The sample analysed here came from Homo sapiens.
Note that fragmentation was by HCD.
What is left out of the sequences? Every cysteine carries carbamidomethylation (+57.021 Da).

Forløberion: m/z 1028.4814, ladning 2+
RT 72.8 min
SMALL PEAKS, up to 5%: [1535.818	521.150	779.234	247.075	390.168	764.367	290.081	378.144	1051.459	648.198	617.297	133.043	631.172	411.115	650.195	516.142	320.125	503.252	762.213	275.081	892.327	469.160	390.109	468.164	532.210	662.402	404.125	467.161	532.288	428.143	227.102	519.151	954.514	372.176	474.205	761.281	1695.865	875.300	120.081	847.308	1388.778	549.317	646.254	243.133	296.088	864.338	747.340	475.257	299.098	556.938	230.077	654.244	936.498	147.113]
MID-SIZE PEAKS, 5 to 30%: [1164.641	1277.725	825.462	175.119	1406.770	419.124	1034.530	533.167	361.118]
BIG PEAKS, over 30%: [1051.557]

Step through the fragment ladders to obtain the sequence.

For the precursor at m/z 1028.4814 in charge state 2+, the neutral mass is 2054.948 Da.

With water plus a proton (19.018) as the starting point, the y ladder from the C-terminus reads:
y1 175.119: +156.101 = R
y? 549.317: +374.198 = a stretch that the mass alone does not identify
y? 662.402: +113.085 = L/I
y? 825.462: +163.060 = Y
y? 954.514: +129.052 = E
y? 1051.557: +97.043 = P
y? 1164.641: +113.084 = L/I
y? 1277.725: +113.084 = L/I
y? 1406.770: +129.045 = E
y? 1535.818: +129.048 = E
y? 1695.865: +160.047 = C(+57.02)
MH+ exceeds the last y ion by 360.09, corresponding to a stretch that the mass alone does not identify

b series | from N-terminus | start H+ (1.007):
b2 247.075: +246.068 = tentatively D + M, order unknown
b3 361.118: +114.043 = N
b4 521.150: +160.032 = C(+57.02)
b5 650.195: +129.045 = E
b6 779.234: +129.039 = E
b7 892.327: +113.093 = L/I

Combined: [246.068]NCEELLPEYL[374.198]R. These steps give only the mass of each gap. Leu and Ile weigh the same, so both are written L.

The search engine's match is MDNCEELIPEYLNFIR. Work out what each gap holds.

246.068 Da is MD, whose residues add up to 246.067.
374.198 Da is NFI, whose residues add up to 374.195.
Whole peptide: calculated 2054.944 Da, measured 2054.948.

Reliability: confident, 99%
Peak identities: 175.12 y1 | 549.32 y4 | 662.40 y5 | 825.46 y6 | 954.51 y7 | 1051.56 y8 | 1164.64 y9 | 1277.73 y10 | 1406.77 y11 | 1535.82 y12 | 1695.87 y13 | 247.08 b2 | 361.12 b3 | 521.15 b4 | 650.20 b5 | 779.23 b6 | 892.33 b7 | 532.29 y4-NH3 | 936.50 y7-H2O | 1034.53 y8-NH3 | 1388.78 y11-H2O | 762.21 b6-NH3 | 875.30 b7-NH3 | 227.10 int PE | 230.08 int DN | 243.13 int EL | 275.08 int NC | 290.08 int CE | 372.18 int EEL | 390.11 int DNC | 390.17 int PEY | 404.13 int NCE | 419.12 int CEE | 503.25 int IPEY | 519.15 int DNCE | 532.21 int CEEL | 533.17 int NCEE | 617.30 int PEYLN | 764.37 int PEYLNF | 120.08 imm F | 133.04 imm C(cam)